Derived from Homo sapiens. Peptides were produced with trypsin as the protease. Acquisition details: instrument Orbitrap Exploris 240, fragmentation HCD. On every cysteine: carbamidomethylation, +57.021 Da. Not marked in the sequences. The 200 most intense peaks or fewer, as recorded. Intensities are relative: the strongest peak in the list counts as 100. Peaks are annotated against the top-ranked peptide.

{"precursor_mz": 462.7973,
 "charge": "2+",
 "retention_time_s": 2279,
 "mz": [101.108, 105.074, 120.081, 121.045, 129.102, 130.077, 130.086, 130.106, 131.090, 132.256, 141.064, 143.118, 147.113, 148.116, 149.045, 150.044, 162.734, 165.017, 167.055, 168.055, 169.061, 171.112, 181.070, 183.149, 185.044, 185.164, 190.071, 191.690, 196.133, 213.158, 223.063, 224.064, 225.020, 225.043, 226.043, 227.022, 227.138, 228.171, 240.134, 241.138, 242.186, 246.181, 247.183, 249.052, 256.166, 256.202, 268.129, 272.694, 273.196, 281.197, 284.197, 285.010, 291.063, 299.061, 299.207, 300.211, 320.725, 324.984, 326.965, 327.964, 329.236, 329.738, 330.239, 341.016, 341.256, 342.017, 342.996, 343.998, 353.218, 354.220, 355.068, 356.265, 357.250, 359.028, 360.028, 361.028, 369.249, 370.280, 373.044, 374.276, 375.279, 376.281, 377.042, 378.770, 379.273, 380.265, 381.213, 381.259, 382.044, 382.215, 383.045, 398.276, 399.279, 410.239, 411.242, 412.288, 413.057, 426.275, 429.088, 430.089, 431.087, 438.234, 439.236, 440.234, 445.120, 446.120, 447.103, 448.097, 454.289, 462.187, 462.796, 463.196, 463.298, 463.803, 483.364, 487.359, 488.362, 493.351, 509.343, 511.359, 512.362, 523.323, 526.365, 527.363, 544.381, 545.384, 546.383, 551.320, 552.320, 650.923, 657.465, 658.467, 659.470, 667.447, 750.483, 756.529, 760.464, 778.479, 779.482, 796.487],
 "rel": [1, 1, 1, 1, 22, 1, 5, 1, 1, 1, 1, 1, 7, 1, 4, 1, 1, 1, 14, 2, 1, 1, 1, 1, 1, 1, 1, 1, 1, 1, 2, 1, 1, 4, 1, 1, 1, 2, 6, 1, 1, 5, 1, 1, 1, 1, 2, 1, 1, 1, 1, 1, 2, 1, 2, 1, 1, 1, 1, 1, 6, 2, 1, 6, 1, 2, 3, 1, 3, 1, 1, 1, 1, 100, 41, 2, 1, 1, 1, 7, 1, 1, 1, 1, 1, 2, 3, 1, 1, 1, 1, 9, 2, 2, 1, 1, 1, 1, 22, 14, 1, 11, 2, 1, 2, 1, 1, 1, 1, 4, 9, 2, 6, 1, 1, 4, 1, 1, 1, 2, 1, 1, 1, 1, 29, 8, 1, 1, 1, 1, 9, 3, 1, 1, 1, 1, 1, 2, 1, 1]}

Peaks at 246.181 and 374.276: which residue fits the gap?
A gap of 128.095 fits lysine (K), residue mass 128.095.

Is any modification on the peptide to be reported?
Reportable modification: yes; cyclisation to pyroglutamate on the N-terminus.

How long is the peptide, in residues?
Peptide length = 9 residues.

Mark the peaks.
147.11 = y1, 246.18 = y2, 374.28 = y3, 487.36 = y4, 544.38 = y5, 272.69 = y5++, 657.47 = y6, 329.24 = y6++, 756.53 = y7, 378.77 = y7++, 169.06 = b2, 268.13 = b3, 381.21 = b4, 438.23 = b5, 551.32 = b6, 778.48 = b8, 129.10 = y1-H2O, 130.09 = y1-NH3, 228.17 = y2-H2O, 356.27 = y3-H2O, 357.25 = y3-NH3, 320.73 = y6-NH3++, 760.46 = b8-H2O, 141.06 = a2, 240.13 = a3, 353.22 = a4, 410.24 = a5, 523.32 = a6, 750.48 = a8, 462.80 = prec++, 284.20 = internal LGI, 299.21 = internal GIK, 341.26 = internal IKV, 398.28 = internal GIKV, 412.29 = internal LGIK, 101.11 = K immonium, 130.11 = y1-H2O isotope, 131.09 = y1-NH3 isotope, 148.12 = y1 isotope, 241.14 = a3 isotope, 247.18 = y2 isotope, 273.20 = y5++ isotope, 300.21 = internal GIK isotope, 329.74 = y6++ isotope, 330.24 = y6++ 2nd isotope, 354.22 = a4 isotope, 375.28 = y3 isotope, 376.28 = y3 2nd isotope, 379.27 = y7++ isotope, 382.22 = b4 isotope, 399.28 = internal GIKV isotope, 411.24 = a5 isotope, 439.24 = b5 isotope, 463.30 = prec++ isotope, 463.80 = prec++ 2nd isotope, 488.36 = y4 isotope, 545.38 = y5 isotope, 546.38 = y5 2nd isotope, 552.32 = b6 isotope, 658.47 = y6 isotope, 659.47 = y6 2nd isotope, 779.48 = b8 isotope

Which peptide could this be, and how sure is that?
* [-17.0265]-QGVLGIKVK, 99%

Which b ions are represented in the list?
b2, b3, b4, b5, b6 and b8.

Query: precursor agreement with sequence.
Calc. m/z 462.7975, error -0.4 ppm.